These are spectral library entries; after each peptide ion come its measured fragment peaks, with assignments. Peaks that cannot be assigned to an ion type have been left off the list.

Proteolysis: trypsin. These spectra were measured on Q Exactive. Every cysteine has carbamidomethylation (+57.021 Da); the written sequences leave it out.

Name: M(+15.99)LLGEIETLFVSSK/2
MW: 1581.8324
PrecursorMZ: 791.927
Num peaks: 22
120.081 34 F immonium
129.102 11 y1-H2O
130.087 3 y1-NH3
143.118 3 internal LG-CO
147.113 9 y1
171.114 5 internal LG
197.129 17 b2-CH4SO
215.139 3 internal TL
233.132 100 a2
243.134 5 internal EI
261.127 46 b2
300.156 7 internal LGE
310.213 17 b3-CH4SO
321.177 25 y3
362.205 4 internal TLF
374.212 27 b3
420.244 11 y4
567.317 6 y5
680.396 6 y6
781.441 7 y7
910.493 7 y8
1209.632 6 y11
ID confidence: 0.99

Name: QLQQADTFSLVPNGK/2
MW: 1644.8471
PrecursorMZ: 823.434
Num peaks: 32
101.071 15 a1
120.082 7 F immonium
129.102 8 y1-H2O
130.086 5 y1-NH3
147.113 8 y1
169.134 3 internal VP-CO
186.125 2 y2-H2O
197.129 21 internal VP
204.135 17 y2
212.103 12 internal PN
214.156 16 a2
224.140 5 b2-H2O
225.124 7 b2-NH3
242.150 7 b2
249.123 2 internal TF
257.126 4 internal QQ
269.124 3 internal PNG
301.152 9 y3-NH3
318.178 11 y3
328.161 4 internal QQA
352.198 6 b3-H2O
353.182 21 b3-NH3
370.208 10 b3
397.220 10 y4-H2O
398.204 14 y4-NH3
415.230 100 y4
416.178 2 internal QADT
481.241 9 b4-NH3
514.302 4 y5
552.282 6 b5-NH3
666.317 4 b6-H2O
768.352 6 b7-NH3
ID confidence: 0.99